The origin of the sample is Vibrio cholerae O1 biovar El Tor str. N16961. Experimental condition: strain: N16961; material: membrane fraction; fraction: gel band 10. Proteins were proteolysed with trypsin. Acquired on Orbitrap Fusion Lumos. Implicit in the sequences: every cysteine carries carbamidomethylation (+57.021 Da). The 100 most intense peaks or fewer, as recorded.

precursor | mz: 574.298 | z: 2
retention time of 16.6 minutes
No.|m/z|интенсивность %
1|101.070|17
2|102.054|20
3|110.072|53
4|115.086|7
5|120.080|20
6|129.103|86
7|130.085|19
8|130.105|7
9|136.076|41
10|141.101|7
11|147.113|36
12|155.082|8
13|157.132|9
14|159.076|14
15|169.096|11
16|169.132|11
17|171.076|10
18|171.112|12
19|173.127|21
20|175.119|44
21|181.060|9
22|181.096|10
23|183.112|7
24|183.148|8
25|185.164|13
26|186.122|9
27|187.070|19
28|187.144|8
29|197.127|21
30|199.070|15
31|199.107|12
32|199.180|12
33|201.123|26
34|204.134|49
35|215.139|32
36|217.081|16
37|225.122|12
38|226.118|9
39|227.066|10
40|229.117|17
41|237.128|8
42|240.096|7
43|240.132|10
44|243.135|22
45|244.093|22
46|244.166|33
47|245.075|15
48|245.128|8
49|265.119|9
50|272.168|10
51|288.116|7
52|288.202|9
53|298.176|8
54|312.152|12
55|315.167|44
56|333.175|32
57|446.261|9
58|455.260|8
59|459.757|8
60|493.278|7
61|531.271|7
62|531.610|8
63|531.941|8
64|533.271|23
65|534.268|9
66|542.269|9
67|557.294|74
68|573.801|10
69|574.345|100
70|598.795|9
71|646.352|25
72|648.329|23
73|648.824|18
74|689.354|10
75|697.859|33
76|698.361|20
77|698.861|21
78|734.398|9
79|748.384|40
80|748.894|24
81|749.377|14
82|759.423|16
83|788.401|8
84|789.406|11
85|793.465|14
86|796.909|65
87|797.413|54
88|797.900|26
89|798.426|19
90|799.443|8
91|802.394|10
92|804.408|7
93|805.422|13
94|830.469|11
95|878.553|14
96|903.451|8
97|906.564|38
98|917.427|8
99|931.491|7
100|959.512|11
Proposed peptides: {"TSEALLASAER": "90%"}
Elemental formula: C47H82N14O19; Theoretical neutral mass: 1146.5881 Da; Bonds covered: 6 of 10; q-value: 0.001; From protein: Paraquat-inducible protein B (VC_1754, Q9KR88); Organism: Vibrio cholerae
Assignments:
102.054	imm(E)
171.076	b2-H2O
175.119	y1
315.167	y6-NH3^2
533.271	y5
646.352	y6
759.423	y7
830.469	y8
959.512	y9